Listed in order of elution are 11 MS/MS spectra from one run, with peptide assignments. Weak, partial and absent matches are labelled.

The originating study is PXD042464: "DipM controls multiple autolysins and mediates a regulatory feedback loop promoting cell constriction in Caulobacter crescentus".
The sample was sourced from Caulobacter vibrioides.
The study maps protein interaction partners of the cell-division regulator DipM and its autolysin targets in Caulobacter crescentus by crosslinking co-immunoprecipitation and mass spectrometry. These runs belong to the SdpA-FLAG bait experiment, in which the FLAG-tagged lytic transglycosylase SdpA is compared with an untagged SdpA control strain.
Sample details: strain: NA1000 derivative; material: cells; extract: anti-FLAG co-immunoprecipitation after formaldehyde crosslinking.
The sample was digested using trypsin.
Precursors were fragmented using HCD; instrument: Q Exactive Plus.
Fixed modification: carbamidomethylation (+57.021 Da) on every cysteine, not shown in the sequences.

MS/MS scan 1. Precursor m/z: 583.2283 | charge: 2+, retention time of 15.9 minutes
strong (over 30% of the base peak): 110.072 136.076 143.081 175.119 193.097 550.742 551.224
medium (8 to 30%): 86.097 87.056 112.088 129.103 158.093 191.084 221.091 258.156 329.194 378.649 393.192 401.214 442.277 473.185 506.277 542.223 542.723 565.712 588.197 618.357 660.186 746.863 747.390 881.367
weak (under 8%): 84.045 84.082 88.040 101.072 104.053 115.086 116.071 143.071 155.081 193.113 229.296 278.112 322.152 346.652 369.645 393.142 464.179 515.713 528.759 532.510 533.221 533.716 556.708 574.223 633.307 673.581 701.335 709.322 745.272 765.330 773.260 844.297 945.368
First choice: no reliable match

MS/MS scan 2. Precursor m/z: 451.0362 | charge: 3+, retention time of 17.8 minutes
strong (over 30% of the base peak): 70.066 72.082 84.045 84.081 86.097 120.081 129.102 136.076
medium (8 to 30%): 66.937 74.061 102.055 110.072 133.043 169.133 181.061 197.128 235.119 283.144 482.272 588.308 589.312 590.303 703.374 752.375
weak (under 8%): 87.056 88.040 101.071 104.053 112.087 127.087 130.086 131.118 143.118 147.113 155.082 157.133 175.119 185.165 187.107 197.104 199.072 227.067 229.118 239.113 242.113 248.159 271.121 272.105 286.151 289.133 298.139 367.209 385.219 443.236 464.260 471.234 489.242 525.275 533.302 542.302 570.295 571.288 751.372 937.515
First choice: unidentified

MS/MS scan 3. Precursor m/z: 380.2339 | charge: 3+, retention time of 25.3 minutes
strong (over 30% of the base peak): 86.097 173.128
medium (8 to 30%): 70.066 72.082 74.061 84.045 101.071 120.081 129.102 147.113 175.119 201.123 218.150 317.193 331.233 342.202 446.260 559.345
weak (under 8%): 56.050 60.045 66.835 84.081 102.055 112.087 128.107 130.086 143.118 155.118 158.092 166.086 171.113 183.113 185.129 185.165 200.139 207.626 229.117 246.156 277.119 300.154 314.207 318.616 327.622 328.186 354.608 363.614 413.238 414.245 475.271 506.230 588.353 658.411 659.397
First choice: unknown
A peptide near this m/z would explain some peaks: TVIDLAK (2+), giving 147.113: y1; 201.123: b2; 218.150: y2; 314.207: b3; 331.233: y3; 446.260: y4; 559.345: y5; 658.411: y6

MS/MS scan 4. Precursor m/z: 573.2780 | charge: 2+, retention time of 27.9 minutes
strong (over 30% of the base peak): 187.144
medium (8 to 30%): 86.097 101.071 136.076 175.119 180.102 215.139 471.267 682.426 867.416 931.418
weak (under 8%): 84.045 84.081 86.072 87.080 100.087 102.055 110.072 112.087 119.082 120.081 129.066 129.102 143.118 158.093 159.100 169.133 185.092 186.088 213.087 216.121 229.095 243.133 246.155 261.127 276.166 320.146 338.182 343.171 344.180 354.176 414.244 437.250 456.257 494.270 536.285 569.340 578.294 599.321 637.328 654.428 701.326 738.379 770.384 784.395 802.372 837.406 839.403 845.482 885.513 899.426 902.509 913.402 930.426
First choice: unidentified

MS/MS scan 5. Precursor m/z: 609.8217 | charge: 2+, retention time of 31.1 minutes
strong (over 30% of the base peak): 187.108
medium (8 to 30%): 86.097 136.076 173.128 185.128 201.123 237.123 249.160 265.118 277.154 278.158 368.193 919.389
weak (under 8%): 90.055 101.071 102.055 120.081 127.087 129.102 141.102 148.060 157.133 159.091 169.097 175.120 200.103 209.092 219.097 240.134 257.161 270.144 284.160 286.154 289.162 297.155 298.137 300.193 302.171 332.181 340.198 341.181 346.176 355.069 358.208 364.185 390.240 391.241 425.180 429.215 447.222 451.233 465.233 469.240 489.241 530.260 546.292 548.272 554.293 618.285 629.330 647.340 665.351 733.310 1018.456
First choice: unassigned

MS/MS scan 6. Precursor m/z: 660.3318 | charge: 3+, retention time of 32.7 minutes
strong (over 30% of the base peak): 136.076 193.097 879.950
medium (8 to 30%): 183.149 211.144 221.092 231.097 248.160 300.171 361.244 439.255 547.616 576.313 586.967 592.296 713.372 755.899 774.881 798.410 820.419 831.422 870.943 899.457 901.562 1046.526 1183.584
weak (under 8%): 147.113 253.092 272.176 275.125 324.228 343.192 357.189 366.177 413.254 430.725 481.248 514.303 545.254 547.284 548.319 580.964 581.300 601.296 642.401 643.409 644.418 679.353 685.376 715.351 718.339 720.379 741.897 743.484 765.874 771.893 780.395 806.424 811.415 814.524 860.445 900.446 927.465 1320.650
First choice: not identified

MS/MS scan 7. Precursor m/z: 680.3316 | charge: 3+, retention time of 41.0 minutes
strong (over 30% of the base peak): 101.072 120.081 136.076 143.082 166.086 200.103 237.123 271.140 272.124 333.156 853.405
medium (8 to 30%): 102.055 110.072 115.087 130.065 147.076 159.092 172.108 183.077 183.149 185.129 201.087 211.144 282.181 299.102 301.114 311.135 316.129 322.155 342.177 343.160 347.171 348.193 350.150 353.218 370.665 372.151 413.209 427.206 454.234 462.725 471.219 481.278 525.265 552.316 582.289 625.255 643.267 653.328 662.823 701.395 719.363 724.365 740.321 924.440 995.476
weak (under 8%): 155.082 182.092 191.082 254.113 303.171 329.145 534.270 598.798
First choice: unassigned

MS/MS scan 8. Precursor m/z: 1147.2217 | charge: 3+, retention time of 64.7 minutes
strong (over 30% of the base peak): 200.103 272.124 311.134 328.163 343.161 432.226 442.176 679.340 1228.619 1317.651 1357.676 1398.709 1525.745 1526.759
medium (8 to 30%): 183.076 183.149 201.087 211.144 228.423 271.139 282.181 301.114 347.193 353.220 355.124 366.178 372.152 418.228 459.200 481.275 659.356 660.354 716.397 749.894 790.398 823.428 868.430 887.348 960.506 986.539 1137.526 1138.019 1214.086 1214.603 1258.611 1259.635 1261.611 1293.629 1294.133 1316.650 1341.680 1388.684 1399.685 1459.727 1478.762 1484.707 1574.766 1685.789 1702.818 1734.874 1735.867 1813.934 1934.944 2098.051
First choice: unassigned

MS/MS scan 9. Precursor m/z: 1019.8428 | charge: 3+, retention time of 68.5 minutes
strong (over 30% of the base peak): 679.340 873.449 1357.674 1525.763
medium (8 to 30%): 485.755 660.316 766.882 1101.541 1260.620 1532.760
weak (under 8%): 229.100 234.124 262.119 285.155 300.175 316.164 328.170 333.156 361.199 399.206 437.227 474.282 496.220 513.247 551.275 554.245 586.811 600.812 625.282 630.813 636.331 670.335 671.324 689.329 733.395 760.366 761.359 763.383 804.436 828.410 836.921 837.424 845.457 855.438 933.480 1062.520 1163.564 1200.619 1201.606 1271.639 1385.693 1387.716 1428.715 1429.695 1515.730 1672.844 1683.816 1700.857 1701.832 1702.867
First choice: unknown

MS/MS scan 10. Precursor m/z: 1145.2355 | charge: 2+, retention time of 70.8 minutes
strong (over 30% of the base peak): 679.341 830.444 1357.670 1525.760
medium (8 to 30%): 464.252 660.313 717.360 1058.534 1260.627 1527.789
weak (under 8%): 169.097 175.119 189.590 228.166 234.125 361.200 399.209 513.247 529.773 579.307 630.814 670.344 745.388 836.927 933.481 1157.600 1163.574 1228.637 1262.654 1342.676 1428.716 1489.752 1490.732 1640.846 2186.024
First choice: unknown

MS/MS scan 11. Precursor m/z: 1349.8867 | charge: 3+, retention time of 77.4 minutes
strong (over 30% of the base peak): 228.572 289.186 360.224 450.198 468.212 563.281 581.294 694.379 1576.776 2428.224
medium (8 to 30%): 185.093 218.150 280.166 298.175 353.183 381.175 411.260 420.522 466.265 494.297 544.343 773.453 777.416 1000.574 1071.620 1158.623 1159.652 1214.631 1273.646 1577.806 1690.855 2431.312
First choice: unassigned